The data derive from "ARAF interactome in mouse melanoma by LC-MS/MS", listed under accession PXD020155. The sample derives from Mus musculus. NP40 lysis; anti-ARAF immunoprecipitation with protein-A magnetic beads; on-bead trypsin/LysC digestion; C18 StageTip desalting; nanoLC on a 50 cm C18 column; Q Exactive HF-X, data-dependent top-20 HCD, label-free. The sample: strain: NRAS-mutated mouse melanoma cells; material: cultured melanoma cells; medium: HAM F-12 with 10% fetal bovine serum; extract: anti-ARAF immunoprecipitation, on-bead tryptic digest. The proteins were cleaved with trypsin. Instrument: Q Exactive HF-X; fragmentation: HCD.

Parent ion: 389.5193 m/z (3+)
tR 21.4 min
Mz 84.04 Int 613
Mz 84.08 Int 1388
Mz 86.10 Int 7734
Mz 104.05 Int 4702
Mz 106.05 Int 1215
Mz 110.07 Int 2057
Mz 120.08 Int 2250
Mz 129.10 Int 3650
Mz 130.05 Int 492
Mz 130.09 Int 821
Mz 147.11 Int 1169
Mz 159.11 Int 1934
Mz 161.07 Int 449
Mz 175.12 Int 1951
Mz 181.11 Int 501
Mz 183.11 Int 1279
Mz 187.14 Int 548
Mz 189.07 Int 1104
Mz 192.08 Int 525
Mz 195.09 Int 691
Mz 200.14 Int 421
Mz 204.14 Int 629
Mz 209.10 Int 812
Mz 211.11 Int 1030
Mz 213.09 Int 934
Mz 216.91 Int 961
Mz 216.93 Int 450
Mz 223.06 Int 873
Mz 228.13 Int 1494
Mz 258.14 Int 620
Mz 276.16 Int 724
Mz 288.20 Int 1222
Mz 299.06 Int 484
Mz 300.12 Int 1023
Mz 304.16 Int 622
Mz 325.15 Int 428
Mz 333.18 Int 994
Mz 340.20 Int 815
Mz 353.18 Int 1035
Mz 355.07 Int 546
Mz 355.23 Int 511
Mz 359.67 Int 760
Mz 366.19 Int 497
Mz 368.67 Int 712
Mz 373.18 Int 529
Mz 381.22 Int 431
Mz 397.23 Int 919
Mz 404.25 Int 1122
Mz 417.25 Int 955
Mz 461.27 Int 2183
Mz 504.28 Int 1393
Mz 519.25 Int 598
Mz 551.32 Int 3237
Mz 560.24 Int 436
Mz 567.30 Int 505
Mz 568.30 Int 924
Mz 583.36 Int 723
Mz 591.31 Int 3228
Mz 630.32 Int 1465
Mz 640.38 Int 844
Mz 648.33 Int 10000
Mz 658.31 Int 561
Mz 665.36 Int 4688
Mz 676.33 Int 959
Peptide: SVTHSHSLPDS
Probability: 90%
Mods: none
Chemical formula: C48H75N15O19
Precursor error: -0.3 ppm
Cleavages seen: 3 of 10
Protein match: Mediator of RNA polymerase II transcription subunit 21 (Med21, Q9CQ39)
Position in protein: 134-144
Order not fixed by the main ion series: S1-H6, L8-D10
Assigned peaks:
Mz 84.04 Int 613 "?"
Mz 84.08 Int 1388 "?"
Mz 86.10 Int 7734 "imm(L/I)"
Mz 104.05 Int 4702 "?"
Mz 106.05 Int 1215 "y1+"
Mz 110.07 Int 2057 "imm(H)"
Mz 120.08 Int 2250 "?"
Mz 129.10 Int 3650 "?"
Mz 130.05 Int 492 "?"
Mz 130.09 Int 821 "?"
Mz 147.11 Int 1169 "?"
Mz 159.11 Int 1934 "a2+"
Mz 161.07 Int 449 "?"
Mz 175.12 Int 1951 "?"
Mz 181.11 Int 501 "?"
Mz 183.11 Int 1279 "?"
Mz 187.14 Int 548 "?"
Mz 189.07 Int 1104 "?"
Mz 192.08 Int 525 "?"
Mz 195.09 Int 691 "?"
Mz 200.14 Int 421 "?"
Mz 204.14 Int 629 "?"
Mz 209.10 Int 812 "?"
Mz 211.11 Int 1030 "?"
Mz 213.09 Int 934 "?"
Mz 216.91 Int 961 "?"
Mz 216.93 Int 450 "?"
Mz 223.06 Int 873 "?"
Mz 228.13 Int 1494 "?"
Mz 258.14 Int 620 "?"
Mz 276.16 Int 724 "?"
Mz 288.20 Int 1222 "?"
Mz 299.06 Int 484 "?"
Mz 300.12 Int 1023 "y3-H2O+"
Mz 304.16 Int 622 "?"
Mz 325.15 Int 428 "b6++"
Mz 333.18 Int 994 "?"
Mz 340.20 Int 815 "?"
Mz 353.18 Int 1035 "?"
Mz 355.07 Int 546 "?"
Mz 355.23 Int 511 "?"
Mz 359.67 Int 760 "b7-H2O++"
Mz 366.19 Int 497 "?"
Mz 368.67 Int 712 "b7++"
Mz 373.18 Int 529 "?"
Mz 381.22 Int 431 "?"
Mz 397.23 Int 919 "?"
Mz 404.25 Int 1122 "?"
Mz 417.25 Int 955 "?"
Mz 461.27 Int 2183 "?"
Mz 504.28 Int 1393 "?"
Mz 519.25 Int 598 "?"
Mz 551.32 Int 3237 "?"
Mz 560.24 Int 436 "?"
Mz 567.30 Int 505 "?"
Mz 568.30 Int 924 "?"
Mz 583.36 Int 723 "?"
Mz 591.31 Int 3228 "?"
Mz 630.32 Int 1465 "?"
Mz 640.38 Int 844 "?"
Mz 648.33 Int 10000 "?"
Mz 658.31 Int 561 "?"
Mz 665.36 Int 4688 "?"
Mz 676.33 Int 959 "?"
Looks chimeric with: MGSSLER [z=2] - 175.12 -> y1+ | 189.07 -> b2+ | 304.16 -> y2+ | 417.25 -> y3+ | 504.28 -> y4+ | 591.31 -> y5+ | 648.33 -> y6+